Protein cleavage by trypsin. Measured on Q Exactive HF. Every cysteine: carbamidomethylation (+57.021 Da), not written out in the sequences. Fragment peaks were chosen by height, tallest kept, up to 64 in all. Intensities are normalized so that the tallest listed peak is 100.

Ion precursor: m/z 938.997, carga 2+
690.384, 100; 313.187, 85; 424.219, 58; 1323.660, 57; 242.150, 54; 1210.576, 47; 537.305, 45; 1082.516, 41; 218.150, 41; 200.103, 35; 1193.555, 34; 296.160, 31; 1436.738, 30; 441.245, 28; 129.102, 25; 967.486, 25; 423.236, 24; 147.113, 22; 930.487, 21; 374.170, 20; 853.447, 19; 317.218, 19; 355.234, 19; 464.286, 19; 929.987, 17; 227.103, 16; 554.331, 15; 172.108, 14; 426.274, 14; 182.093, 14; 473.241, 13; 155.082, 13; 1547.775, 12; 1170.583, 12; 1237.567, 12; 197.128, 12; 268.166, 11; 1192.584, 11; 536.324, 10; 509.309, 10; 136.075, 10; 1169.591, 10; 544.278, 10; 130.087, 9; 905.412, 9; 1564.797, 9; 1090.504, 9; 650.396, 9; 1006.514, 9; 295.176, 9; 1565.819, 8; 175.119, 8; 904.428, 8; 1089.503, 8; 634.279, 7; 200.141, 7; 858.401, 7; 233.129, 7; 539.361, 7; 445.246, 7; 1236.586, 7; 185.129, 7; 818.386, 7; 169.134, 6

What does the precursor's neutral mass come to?
Using (m/z − 1.00728) × 2, the mass is 1875.979 Da.

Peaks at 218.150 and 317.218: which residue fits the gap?
The two peaks differ by 99.068; this matches valine (V), residue mass 99.068.

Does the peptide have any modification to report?
No modification to report.

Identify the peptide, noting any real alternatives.
QALQLLQDNYPEFVAK - near certain

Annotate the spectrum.
129.102 = y1-H2O | 130.087 = y1-NH3 | 136.075 = immonium Y | 147.113 = y1 | 172.108 = a2 | 182.093 = b2-H2O | 185.129 = int. AL | 200.103 = b2 | 200.141 = y2-H2O | 218.150 = y2 | 227.103 = int. PE | 242.150 = int. LQ | 295.176 = b3-H2O | 296.160 = b3-NH3 | 313.187 = b3 | 317.218 = y3 | 355.234 = int. LQL | 374.170 = int. PEF | 423.236 = b4-H2O | 424.219 = b4-NH3 | 426.274 = int. ALQL | 441.245 = b4 | 464.286 = y4 | 473.241 = int. PEFV | 536.324 = b5-H2O | 537.305 = b5-NH3 | 544.278 = int. PEFVA | 554.331 = b5 | 690.384 = y6 | 853.447 = y7 | 929.987 = precursor-H2O^2 | 930.487 = precursor-NH3^2 | 967.486 = y8 | 1082.516 = y9 | 1169.591 = b10-H2O | 1170.583 = b10-NH3 | 1193.555 = y10-NH3 | 1210.576 = y10 | 1323.660 = y11 | 1436.738 = y12 | 1547.775 = y13-NH3 | 1564.797 = y13

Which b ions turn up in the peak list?
b2, b3, b4 and b5.

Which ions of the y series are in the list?
y1, y2, y3, y4, y6, y7, y8, y9, y10, y11, y12 and y13.

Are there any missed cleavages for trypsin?
None present.

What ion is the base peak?
Ion y6 is the peak at m/z 690.384: the last 6 residues (PEFVAK), charge 1+.